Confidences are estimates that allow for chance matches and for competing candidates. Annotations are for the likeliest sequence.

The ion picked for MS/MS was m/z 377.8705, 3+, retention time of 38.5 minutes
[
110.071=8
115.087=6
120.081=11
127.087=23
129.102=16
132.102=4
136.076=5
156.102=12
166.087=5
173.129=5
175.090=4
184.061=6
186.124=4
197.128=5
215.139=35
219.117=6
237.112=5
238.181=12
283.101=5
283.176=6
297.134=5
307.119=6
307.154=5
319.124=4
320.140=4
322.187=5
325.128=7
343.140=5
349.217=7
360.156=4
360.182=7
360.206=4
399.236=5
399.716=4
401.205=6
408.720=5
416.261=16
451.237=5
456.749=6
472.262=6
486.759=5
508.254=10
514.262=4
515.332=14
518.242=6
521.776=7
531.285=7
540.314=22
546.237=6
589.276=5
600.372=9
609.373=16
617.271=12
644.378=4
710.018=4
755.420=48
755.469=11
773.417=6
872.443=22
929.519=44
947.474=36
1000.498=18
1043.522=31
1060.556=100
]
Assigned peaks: y1 at 132.102 | a2 at 175.090 | y3-NH3 at 399.236 | y3 at 416.261 | y7-NH3^2 at 456.749 | int REEV at 514.262 | y4 at 515.332 | y8-H2O^2 at 521.776 | int MREE at 546.237 | a5 at 589.276 | b5 at 617.271 | y5 at 644.378 | y6 at 773.417 | b7 at 872.443 | y7 at 929.519 | b8 at 1000.498 | y8-NH3 at 1043.522 | y8 at 1060.556
First choice: AMREEVRQL (confidence 99%)
Modified residues: none; Molecular formula: C46H82N16O15S; Calculated monoisotopic mass: 1130.5866 Da; Precursor mass error: +2.7 ppm; Share of listed intensity explained: 41%; Bond coverage: 8 of 8; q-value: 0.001; Neutral mass: 1130.590 Da; Order not shown by the fragments: none

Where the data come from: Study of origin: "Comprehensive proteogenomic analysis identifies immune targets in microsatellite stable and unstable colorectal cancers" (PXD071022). The sample analysed here came from Homo sapiens. Experimental condition: material: primary tumor tissue (colon); clinical group: colorectal adenocarcinoma; extract: HLA class I peptides (W6/32 immunoprecipitation). No protease step here; the peptides were measured undigested. Run on Orbitrap Ascend.